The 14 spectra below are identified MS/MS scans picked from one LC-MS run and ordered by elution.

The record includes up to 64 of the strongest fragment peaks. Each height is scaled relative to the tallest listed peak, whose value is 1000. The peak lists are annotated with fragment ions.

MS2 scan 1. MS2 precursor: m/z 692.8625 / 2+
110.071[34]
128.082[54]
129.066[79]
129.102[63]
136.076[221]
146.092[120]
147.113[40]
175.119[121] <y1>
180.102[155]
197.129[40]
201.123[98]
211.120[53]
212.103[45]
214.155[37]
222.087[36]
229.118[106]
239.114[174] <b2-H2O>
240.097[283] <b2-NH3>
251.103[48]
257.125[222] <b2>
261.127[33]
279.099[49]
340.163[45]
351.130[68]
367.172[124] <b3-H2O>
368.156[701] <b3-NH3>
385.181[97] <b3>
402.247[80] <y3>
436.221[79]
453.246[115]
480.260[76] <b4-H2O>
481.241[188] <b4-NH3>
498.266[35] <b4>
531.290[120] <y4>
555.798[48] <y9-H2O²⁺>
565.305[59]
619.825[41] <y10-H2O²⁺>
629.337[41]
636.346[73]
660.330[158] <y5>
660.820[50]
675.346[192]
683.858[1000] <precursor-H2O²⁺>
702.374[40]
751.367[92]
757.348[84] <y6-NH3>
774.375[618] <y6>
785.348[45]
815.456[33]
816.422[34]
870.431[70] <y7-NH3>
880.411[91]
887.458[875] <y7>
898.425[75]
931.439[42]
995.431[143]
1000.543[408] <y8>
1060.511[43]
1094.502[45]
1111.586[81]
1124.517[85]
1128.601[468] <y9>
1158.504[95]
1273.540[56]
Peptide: QQQILNEENLR [confident]
Matched intensity: 66% | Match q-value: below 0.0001

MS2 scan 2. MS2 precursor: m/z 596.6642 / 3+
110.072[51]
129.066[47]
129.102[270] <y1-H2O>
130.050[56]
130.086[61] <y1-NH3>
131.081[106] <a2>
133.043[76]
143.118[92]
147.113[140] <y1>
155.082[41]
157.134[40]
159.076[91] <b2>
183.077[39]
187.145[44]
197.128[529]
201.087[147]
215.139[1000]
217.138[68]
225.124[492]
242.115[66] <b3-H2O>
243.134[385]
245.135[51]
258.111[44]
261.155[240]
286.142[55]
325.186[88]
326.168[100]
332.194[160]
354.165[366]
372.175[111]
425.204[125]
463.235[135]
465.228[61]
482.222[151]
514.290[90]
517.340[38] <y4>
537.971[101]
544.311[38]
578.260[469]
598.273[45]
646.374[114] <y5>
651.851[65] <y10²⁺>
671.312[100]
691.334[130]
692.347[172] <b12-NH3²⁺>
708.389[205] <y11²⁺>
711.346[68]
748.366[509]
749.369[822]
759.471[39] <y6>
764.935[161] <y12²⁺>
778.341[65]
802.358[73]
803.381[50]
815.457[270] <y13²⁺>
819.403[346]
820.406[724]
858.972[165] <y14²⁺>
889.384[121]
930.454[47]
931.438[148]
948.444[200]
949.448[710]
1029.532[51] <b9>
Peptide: ASTLLREEEIEEIKK [fairly confident]
Matched intensity: 17% | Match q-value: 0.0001
Apparently also in the isolation window: ELEAGIDMANK (2+), giving 243.13 (b2); 261.16 (y2); 332.19 (y3); 372.18 (b3); 463.24 (y4); 578.26 (y5); 748.37 (y7); 819.40 (y8); 948.44 (y9)

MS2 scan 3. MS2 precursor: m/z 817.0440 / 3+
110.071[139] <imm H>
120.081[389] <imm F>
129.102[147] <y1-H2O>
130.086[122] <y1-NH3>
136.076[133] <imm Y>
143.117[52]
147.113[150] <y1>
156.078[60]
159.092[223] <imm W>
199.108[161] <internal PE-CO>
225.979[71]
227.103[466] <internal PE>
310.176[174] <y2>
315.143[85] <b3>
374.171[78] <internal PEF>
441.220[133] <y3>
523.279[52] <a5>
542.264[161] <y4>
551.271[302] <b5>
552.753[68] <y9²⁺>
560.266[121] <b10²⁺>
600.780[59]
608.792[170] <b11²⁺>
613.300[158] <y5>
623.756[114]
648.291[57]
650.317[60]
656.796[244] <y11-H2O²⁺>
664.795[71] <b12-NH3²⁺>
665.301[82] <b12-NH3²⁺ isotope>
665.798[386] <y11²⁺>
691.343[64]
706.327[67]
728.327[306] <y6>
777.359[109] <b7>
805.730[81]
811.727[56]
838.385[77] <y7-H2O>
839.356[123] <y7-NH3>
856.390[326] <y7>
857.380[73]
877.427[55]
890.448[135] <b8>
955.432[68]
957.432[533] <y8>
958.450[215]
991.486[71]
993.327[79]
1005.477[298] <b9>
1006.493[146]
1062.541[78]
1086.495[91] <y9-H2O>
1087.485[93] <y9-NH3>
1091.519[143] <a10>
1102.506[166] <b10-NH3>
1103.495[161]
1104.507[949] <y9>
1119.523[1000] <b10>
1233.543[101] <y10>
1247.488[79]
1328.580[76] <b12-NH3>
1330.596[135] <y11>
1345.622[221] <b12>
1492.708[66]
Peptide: GAWVHPEIDNPEFTQDATMYK [confident]
Matched intensity: 83% | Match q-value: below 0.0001

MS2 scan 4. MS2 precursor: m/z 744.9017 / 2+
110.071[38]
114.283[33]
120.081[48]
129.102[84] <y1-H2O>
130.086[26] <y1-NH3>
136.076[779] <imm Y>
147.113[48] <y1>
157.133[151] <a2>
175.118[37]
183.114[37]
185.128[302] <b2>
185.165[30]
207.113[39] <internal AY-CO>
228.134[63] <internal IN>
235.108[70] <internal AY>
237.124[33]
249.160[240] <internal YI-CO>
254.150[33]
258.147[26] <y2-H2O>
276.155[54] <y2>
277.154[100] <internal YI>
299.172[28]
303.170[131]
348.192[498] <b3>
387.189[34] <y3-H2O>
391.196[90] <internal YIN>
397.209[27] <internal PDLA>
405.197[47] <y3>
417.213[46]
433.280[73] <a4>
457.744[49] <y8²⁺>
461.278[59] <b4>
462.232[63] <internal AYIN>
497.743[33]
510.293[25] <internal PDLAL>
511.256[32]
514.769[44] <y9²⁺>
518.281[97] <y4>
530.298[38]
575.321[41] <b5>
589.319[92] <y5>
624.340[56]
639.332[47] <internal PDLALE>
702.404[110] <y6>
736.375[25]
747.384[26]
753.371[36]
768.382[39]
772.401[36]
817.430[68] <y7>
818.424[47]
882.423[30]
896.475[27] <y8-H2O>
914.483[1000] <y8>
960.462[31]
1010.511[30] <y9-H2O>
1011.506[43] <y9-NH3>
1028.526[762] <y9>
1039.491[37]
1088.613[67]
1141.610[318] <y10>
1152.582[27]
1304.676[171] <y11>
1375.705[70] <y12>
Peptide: IAYINPDLALEEK [confident]
Matched intensity: 85% | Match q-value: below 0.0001

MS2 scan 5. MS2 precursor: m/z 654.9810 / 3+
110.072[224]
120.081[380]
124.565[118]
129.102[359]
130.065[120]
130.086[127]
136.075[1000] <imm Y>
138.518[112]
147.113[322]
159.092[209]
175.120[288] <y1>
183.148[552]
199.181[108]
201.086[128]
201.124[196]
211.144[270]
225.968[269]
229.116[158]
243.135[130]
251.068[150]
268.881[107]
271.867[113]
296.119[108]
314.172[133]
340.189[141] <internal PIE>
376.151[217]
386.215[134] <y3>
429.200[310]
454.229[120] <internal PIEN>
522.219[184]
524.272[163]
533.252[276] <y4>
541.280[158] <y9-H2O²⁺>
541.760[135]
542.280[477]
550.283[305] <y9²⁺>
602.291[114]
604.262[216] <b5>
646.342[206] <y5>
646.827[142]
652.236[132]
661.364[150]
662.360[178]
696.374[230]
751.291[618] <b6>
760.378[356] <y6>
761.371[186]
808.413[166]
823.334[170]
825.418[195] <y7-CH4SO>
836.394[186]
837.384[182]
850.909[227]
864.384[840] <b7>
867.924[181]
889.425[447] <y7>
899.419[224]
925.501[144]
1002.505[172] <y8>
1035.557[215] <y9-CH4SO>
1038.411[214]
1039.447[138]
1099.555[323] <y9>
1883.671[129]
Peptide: VPDEYM[Oxidation]IPIENLM[Oxidation]NPR [confident]
Matched intensity: 40% | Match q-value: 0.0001

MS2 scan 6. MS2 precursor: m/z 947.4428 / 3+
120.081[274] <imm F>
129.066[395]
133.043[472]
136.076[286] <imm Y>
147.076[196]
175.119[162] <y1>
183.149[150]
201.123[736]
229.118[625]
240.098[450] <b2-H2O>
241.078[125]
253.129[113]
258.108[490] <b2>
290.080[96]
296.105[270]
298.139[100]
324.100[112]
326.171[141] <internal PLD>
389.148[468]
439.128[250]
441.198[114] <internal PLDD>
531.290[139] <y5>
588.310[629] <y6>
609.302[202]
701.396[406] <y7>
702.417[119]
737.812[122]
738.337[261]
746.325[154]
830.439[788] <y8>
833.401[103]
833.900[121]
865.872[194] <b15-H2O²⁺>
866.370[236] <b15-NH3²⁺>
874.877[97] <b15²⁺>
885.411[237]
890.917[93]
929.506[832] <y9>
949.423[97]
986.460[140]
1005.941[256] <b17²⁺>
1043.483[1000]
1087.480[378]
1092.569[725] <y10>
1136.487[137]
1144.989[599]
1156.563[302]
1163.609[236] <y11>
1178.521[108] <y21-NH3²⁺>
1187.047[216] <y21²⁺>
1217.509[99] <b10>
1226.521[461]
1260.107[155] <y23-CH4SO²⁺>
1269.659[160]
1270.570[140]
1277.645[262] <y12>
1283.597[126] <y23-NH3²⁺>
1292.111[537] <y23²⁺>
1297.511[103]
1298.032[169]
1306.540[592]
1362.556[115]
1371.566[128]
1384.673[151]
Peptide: EQPLDDEM[Oxidation]KDAFQNAYVELGGLGER [confident]
Matched intensity: 44% | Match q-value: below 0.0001
Apparently also in the isolation window: VEC[Carbamidomethyl]YDYDDDGSHDLIGTFETTMTR (3+), giving 229.12 (b2); 389.15 (b3); 609.30 (y5); 885.41 (y7); 986.46 (y8); 1043.48 (y9); 1156.56 (y10); 1269.66 (y11); 1384.67 (y12)

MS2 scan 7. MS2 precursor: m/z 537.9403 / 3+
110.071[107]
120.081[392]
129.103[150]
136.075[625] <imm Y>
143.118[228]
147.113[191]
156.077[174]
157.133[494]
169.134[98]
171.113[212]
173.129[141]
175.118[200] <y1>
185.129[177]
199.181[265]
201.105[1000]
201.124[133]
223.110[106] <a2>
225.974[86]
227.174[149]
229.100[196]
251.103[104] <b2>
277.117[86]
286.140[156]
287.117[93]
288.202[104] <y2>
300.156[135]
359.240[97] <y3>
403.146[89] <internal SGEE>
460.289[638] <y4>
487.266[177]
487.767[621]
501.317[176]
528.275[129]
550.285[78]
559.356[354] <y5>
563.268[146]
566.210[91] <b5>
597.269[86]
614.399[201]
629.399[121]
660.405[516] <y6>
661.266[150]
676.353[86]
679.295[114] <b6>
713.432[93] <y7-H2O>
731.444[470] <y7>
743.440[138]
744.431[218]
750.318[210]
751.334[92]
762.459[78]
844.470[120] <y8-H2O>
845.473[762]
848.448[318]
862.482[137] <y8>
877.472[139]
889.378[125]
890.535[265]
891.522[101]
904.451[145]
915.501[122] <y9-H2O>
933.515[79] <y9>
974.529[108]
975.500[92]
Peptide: YSGEEIAMATVTALR [confident]
Matched intensity: 30% | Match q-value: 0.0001

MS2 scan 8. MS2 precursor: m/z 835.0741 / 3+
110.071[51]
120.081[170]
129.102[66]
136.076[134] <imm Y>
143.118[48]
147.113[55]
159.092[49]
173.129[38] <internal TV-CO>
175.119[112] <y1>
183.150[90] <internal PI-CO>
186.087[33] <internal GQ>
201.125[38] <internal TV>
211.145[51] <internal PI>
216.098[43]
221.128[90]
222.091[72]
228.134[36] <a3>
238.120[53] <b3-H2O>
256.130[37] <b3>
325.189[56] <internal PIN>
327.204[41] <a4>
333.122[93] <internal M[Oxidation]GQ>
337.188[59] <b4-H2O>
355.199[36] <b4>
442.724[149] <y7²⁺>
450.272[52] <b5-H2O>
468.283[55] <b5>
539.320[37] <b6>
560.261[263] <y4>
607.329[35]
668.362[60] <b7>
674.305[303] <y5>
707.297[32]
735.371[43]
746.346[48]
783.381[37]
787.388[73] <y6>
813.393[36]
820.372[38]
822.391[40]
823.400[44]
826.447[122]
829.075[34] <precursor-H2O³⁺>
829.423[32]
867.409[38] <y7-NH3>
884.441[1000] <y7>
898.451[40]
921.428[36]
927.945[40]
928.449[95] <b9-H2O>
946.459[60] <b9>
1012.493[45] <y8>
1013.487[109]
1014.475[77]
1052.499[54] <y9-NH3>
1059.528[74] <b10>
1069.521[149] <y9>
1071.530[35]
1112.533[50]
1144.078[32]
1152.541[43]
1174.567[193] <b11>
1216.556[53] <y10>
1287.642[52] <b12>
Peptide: GPTVLAEDYLDIM[Oxidation]GQPINPQC[Carbamidomethyl]R [confident]
Matched intensity: 70% | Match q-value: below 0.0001

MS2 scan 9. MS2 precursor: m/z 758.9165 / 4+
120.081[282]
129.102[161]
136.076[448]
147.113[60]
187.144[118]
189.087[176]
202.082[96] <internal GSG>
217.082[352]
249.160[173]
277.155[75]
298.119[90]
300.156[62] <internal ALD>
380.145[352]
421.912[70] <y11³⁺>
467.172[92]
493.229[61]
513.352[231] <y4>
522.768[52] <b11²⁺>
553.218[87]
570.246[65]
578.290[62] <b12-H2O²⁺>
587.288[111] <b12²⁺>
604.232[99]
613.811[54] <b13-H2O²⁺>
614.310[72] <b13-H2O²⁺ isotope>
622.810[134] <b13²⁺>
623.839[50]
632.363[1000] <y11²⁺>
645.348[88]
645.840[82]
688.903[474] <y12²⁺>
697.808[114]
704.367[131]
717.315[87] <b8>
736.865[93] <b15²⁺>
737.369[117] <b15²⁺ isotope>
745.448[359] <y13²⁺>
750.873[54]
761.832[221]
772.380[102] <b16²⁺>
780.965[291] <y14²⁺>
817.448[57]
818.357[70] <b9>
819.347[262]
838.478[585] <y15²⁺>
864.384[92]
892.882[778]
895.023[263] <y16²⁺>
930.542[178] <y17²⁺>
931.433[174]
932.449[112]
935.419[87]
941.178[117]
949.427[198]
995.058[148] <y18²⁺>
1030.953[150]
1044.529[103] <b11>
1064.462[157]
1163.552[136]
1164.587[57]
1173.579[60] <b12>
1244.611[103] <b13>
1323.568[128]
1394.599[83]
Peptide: KDGNGSGTTLLEALDAILPPSRPTDKPLR [fairly confident]
Matched intensity: 45% | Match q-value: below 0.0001
Apparently also in the isolation window: SEYIFDGAAC[Carbamidomethyl]VEAFLHC[Carbamidomethyl]C[Carbamidomethyl]K (3+), giving 147.11 (y1); 217.08 (b2); 380.15 (b3); 467.17 (y3); 493.23 (b4); 604.23 (y4); 864.38 (y6); 935.42 (y7); 1064.46 (y8); 1323.57 (y10); 1394.60 (y11)

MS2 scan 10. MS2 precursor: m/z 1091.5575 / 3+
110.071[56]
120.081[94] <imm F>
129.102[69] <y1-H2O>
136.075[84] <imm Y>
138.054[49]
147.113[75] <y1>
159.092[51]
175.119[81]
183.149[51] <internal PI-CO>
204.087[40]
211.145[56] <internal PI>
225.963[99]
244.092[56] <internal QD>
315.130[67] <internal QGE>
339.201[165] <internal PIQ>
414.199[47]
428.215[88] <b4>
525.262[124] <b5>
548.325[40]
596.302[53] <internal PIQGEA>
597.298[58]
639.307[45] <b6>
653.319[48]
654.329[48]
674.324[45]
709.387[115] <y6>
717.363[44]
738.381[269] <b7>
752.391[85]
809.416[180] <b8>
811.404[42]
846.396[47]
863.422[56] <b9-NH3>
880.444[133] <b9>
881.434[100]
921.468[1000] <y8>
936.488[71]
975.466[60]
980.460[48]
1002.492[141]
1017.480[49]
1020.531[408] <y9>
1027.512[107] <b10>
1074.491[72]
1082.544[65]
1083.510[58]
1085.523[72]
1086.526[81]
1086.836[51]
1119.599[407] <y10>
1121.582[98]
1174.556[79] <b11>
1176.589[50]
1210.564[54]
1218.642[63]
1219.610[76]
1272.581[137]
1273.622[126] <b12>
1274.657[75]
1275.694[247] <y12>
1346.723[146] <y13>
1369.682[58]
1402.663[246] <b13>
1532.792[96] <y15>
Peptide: ALQDPNVAAFM[Oxidation]VEPIQGEAGVVVPDQGYLTK [confident]
Matched intensity: 66% | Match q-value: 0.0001

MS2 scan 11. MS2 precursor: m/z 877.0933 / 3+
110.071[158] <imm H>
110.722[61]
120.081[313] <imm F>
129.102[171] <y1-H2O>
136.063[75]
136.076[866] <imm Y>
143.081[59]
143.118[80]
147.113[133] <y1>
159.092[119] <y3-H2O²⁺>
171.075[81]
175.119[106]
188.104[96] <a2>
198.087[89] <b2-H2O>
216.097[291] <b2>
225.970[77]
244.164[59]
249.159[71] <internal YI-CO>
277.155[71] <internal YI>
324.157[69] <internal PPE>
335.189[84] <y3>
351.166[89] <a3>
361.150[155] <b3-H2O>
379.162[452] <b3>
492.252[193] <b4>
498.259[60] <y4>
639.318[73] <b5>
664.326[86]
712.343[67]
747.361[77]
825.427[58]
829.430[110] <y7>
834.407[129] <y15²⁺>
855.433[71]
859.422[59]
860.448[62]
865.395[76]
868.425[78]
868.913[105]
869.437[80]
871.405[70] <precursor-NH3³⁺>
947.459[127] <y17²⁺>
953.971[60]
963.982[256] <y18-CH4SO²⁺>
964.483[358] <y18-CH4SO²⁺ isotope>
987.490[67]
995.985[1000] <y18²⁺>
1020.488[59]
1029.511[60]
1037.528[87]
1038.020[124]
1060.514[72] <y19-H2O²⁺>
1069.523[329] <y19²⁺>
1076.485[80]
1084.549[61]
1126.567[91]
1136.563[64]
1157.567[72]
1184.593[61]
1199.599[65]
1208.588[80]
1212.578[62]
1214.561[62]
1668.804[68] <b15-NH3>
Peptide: NTYIFPPEPSM[Oxidation]HAIADIFAYTSK [fairly confident]
Matched intensity: 70% | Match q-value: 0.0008

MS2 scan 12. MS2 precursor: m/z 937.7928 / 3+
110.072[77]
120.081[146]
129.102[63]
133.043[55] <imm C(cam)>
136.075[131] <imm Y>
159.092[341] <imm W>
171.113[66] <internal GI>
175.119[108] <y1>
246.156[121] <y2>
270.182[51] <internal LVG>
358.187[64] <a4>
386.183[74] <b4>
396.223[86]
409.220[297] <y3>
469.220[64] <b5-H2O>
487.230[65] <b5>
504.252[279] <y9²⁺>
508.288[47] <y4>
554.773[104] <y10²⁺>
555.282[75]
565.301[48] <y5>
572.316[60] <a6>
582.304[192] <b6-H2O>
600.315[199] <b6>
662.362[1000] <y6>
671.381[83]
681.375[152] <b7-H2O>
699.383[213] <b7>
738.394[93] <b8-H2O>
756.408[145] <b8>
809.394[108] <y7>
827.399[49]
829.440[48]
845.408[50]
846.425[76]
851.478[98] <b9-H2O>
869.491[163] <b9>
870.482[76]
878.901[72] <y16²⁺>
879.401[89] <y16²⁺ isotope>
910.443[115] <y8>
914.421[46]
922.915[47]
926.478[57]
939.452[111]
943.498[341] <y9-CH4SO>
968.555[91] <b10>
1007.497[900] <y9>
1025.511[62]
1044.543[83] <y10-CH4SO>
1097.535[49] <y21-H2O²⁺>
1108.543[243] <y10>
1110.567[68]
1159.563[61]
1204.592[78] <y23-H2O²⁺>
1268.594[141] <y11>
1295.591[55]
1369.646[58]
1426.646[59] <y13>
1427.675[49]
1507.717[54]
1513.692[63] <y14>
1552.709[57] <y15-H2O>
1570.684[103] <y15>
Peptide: AGAWTLVGIVSWGSGTC[Carbamidomethyl]TPTM[Oxidation]PGVYAR [confident]
Matched intensity: 82% | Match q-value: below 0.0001

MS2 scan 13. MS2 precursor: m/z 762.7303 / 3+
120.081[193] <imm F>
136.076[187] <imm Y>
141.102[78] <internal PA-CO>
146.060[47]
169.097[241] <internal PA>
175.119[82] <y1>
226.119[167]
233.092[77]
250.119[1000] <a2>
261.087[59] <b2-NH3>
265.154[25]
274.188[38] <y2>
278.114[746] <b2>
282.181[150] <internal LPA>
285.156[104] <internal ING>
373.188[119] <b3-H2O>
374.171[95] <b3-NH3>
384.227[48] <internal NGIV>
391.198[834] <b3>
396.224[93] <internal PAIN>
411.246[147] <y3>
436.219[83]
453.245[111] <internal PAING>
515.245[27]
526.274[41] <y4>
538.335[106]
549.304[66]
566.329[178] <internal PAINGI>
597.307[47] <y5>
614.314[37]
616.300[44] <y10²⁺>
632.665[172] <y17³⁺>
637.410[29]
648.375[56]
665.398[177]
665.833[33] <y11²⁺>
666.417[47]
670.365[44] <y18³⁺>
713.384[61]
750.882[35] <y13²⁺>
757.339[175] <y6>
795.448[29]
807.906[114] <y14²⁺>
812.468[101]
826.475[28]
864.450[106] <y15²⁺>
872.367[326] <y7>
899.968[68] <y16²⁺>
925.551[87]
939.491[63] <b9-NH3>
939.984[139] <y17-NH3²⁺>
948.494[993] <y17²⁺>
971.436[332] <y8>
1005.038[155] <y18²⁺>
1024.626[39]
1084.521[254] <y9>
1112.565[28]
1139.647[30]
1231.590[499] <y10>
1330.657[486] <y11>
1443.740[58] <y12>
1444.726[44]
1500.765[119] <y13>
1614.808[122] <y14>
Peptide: NYLPAINGIVFLVDC[Carbamidomethyl]ADHVR [confident]
Matched intensity: 87% | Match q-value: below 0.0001

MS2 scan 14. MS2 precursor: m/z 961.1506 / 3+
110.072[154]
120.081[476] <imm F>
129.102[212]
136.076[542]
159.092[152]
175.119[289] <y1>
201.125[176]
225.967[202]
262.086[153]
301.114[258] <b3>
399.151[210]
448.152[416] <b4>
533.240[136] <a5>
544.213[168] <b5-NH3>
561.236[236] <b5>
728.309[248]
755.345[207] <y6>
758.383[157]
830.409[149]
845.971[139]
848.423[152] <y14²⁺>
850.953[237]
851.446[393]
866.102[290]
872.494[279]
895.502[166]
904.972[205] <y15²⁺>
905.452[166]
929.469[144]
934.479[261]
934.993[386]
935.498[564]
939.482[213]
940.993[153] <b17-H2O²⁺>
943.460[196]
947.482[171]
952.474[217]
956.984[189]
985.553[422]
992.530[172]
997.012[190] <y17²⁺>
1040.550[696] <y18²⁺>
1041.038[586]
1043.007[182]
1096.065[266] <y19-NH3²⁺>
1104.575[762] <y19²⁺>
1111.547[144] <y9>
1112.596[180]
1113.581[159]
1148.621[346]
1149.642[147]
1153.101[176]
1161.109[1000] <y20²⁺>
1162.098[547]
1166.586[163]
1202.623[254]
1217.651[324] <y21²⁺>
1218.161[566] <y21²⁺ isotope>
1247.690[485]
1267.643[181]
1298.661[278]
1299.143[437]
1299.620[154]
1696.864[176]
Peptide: ADNM[Oxidation]IIQSIALLDQLDKDINTFSMR [fairly confident]
Matched intensity: 37% | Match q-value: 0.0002

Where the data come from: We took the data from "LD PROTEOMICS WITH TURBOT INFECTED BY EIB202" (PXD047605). The biological source of the sample is Scophthalmus maximus. Experimental condition: material: liver lipid droplets; time: 48 hours post-injection; treatment: PBS injection (control). Enzyme used for proteolysis: trypsin. The mass spectrometer used was Q Exactive HF, with HCD as the fragmentation method.